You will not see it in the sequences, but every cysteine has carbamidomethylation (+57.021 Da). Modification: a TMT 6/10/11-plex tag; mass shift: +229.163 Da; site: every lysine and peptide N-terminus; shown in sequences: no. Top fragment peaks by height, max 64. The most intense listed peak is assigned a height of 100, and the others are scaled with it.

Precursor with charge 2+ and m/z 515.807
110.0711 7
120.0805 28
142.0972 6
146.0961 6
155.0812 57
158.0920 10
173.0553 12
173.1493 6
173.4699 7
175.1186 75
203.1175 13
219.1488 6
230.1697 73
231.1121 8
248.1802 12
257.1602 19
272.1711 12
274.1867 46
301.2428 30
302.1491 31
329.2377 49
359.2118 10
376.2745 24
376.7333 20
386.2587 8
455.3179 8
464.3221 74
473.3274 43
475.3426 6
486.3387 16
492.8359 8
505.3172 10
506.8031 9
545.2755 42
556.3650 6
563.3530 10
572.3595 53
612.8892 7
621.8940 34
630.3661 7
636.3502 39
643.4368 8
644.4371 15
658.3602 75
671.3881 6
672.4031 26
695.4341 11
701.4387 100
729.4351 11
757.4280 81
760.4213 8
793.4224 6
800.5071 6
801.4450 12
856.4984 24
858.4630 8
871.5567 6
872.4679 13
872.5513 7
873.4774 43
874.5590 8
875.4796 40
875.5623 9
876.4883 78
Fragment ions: 175.1186: y1; 274.1867: y2; 486.3387: y4; 672.4031: y6; 359.2118: b1; 545.2755: b3; 658.3602: b4; 757.4280: b5; 856.4984: b6; 158.0920: y1-17; 257.1602: y2-17; 630.3661: a4; 729.4351: a5; 506.8031: prec-18^2+; 230.1697: whole tag
Peptide call: EGELVVR
Match confidence: good
Mods: only the fixed ones; Elemental formula: C42[13C]4H80N11[15N]O14; Calculated mass: 1029.6021 Da; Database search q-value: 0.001; Protein's organism: Chaetomium thermophilum; Measured neutral mass: 1029.599 Da; Order taken from the database: G2-E3

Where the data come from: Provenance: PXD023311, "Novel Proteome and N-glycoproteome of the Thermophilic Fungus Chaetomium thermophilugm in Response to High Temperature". The specimen is from Thermochaetoides thermophila. The enzyme used for digestion was trypsin. Mass spectrometer Q Exactive Plus, fragmentation HCD.